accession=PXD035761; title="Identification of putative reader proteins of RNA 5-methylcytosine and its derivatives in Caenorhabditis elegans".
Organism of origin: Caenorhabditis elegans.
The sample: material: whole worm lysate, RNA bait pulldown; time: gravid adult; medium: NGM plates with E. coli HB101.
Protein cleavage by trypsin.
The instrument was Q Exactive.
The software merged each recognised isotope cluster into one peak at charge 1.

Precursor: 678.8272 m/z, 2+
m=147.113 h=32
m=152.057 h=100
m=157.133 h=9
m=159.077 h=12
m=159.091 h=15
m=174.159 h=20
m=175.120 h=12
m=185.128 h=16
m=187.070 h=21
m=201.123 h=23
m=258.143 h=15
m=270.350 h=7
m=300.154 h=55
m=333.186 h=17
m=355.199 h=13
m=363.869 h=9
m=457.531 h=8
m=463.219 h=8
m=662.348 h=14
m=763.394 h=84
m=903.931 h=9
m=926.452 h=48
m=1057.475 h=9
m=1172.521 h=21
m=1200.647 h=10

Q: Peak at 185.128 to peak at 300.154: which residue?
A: The gap comes to 115.026. The residue that fits is aspartate (D), residue mass 115.027.

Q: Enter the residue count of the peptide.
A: Number of residues: 12.

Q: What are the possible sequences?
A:
1) LADMYTTLN(+0.98)ASR, 0.98

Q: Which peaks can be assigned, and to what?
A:
a2+	157.133
AS internal	159.077
y1+	175.120
b2+	185.128
AD internal	187.070
b3+	300.154
y3+	333.186
y6+	662.348
y7+	763.394
y8+	926.452
y10+	1172.521